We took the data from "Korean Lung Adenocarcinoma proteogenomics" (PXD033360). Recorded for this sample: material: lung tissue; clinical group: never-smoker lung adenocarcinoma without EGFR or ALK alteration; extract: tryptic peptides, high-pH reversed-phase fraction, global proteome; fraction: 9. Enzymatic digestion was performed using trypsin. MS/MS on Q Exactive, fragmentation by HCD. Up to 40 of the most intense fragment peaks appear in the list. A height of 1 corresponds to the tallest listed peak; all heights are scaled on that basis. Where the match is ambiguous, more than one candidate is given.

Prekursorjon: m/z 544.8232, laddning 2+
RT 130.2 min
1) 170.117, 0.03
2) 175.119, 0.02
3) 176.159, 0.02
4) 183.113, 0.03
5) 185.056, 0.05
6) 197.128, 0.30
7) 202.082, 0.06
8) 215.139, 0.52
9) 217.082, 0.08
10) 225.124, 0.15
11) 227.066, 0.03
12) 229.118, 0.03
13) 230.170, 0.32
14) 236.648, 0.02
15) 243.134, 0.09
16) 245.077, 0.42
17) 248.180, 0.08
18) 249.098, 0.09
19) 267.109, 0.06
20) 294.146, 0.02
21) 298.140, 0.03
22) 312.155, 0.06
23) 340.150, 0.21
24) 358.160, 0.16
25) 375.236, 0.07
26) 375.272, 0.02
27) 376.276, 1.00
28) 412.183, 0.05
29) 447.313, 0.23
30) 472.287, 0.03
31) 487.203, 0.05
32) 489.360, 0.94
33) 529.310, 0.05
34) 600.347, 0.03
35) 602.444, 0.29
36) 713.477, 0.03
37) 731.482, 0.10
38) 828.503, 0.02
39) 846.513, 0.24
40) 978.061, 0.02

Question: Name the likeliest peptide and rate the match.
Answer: EIDELIK[TMT6plex] [85%]; ELDELLK[TMT6plex] [10%]

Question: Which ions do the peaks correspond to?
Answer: 376.28 -> y1 | 489.36 -> y2 | 215.14 -> a2 | 245.08 -> int. DE | 230.17 -> intact tag | 602.44 -> y3 | 846.51 -> y5 | 340.15 -> b3-18 | 358.16 -> b3 | 225.12 -> b2-18 | 731.48 -> y4 | 243.13 -> b2 | 217.08 -> int. DE-28 | 487.20 -> b4 | 229.12 -> int. ID | 713.48 -> y4-18 | 227.07 -> int. DE-18 | 828.50 -> y5-18

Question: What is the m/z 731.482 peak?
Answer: Identity of m/z 731.482: y4 - the last 4 residues (ELIK), charge 1+.